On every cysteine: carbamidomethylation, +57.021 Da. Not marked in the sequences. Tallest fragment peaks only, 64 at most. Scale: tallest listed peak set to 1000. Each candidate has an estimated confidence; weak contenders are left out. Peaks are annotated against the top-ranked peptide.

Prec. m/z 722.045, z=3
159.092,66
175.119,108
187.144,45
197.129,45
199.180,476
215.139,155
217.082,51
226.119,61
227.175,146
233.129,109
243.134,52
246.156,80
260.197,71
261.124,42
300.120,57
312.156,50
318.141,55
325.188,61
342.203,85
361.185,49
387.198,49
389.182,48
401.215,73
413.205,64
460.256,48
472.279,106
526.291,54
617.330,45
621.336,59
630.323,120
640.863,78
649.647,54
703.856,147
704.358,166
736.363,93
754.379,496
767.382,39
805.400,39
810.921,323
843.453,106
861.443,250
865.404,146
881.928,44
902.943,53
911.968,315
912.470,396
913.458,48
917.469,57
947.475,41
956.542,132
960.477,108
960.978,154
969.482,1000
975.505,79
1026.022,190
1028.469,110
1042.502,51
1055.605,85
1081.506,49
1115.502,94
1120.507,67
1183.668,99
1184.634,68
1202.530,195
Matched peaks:
- y1, 175.119
- y3, 401.215
- y11++, 630.323
- y12++, 703.856
- y13++, 754.379
- y14++, 810.921
- y15++, 861.443
- y16++, 911.968
- y17++, 969.482
- y18++, 1026.022
- b2, 227.175
- b3, 342.203
- y8-H2O, 912.470
- y17-H2O++, 960.477
- b5-H2O, 526.291
- a2, 199.180
- int. TI-CO, 187.144
- int. TI-H2O, 197.129
- int. TI, 215.139
- int. DT, 217.082
- int. LE, 243.134
- y12++ isotope, 704.358
- y17-H2O++ isotope, 960.978
Peptide: LLDTTITFSLEQSGTRPER (confident, 99%)
Modified residues: none
Formula: C93H154N26O33
Intensity explained: 63%
Bond coverage: 10 of 18
Precursor neutral mass: 2163.113 Da

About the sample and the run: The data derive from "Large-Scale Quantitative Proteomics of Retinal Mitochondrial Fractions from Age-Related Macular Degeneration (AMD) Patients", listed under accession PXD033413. The sample was taken from Homo sapiens. Sample conditions: material: retinal pigment epithelium, organelle-enriched fraction; clinical group: early AMD (Minnesota Grading System stage 2). The digest was prepared with trypsin. Source instrument: Orbitrap Fusion Lumos.